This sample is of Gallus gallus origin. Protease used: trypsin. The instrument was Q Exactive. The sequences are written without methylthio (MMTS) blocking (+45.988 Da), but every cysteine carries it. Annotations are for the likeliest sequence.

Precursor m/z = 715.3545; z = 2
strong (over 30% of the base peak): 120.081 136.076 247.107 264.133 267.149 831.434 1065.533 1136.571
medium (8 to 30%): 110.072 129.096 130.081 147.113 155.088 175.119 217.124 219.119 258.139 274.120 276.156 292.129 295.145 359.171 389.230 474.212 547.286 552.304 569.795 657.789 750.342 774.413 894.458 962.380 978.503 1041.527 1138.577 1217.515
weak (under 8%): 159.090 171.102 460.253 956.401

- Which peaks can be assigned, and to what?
  147.11 [y1+]; 276.16 [y2+]; 552.30 [y4+]; 894.46 [y7+]; 1041.53 [y8+]; 1138.58 [y9+]; 569.80 [y9++]; 292.13 [b2+]; 274.12 [b2-H2O+]; 264.13 [a2+]; 359.17 [internal PFN]; 750.34 [internal PFNDLY]; 120.08 [imm. F]; 136.08 [imm. Y]

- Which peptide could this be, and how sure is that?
  QYPFNDLYLEK
Est. probability: 0.99
Alternative assignments: none found

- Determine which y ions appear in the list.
  y1, y2, y4, y7, y8 and y9.

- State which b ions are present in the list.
  b2.

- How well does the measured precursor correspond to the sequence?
  theoretical_mz=715.3535; error=+1.3 ppm.